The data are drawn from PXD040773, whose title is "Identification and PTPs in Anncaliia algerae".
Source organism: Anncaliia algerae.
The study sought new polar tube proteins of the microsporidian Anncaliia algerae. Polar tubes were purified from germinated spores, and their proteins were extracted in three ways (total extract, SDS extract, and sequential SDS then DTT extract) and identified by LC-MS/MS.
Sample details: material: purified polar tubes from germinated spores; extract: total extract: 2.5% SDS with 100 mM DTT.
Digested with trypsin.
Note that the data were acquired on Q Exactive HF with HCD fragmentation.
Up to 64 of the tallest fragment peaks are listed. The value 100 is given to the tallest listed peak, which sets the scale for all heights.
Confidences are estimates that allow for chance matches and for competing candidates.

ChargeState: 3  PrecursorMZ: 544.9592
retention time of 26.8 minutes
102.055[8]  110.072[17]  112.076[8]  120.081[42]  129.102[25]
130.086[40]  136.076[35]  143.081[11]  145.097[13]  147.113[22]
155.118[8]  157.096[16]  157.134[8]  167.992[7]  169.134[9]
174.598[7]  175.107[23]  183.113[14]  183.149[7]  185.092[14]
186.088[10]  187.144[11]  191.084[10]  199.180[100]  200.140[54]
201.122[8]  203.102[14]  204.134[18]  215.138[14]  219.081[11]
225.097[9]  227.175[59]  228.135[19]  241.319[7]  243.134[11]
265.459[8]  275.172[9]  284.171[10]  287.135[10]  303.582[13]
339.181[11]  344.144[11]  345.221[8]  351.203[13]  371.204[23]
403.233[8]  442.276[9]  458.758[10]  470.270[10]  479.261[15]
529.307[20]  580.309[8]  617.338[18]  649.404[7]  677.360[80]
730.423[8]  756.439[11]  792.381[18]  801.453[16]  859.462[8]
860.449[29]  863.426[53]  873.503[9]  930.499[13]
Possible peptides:
- TTANTTLEAIFVSHK | near certain
Molecular formula: C72H117N19O24; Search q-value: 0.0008; Protein match: Ribosomal protein L35Ae (H312_01044, A0A059F2Y8); Residues the ladder does not order: A3-L7
Fragment matches: 120.081 -> F immonium, 130.086 -> y1-NH3, 129.102 -> y1-H2O, 371.204 -> y3, 175.107 -> a2, 147.113 -> y1, 617.338 -> y5, 110.072 -> H immonium, 801.453 -> y7, 185.092 -> b2-H2O, 203.102 -> b2, 930.499 -> y8, 470.270 -> y4, 284.171 -> y2, 287.135 -> int(TAN), 102.055 -> E immonium, 730.423 -> y6